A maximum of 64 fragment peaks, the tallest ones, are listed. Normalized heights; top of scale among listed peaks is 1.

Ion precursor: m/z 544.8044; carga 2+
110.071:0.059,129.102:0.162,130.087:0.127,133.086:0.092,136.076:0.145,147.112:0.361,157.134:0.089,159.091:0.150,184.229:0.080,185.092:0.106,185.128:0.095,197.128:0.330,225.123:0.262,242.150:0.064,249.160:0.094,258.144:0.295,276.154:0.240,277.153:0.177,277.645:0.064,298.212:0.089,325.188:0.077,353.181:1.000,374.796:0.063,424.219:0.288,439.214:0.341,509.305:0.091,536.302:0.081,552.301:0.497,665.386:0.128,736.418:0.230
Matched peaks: y1 at 147.11, y2 at 276.15, y3 at 439.21, y4 at 552.30, y5 at 665.39, y6 at 736.42, b2 at 225.12, b3 at 353.18, b4 at 424.22, y1-H2O at 129.10, y1-NH3 at 130.09, y2-H2O at 258.14, a2 at 197.13, a3 at 325.19, int(AI-CO) at 157.13, int(AI) at 185.13, int(LQ) at 242.15, int(LY-CO) at 249.16, int(LY) at 277.15, int(AIL) at 298.21, Imm-Y at 136.08
Peptide call: [Gln->pyro-Glu]-QLQAILYEK, confident, 99%
Modifications: cyclisation to pyroglutamate on the N-terminus
Elemental formula: C51H81N11O15
Theoretical neutral mass: 1087.5914 Da
Share of listed intensity explained: 87%
Cleavages seen: 7 of 8
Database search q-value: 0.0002
Observed mass: 1087.594 Da
Stretches of unproven order: Q1-L2

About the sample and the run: Peptides were generated by digestion with trypsin. Precursors were fragmented using HCD; instrument: Q Exactive.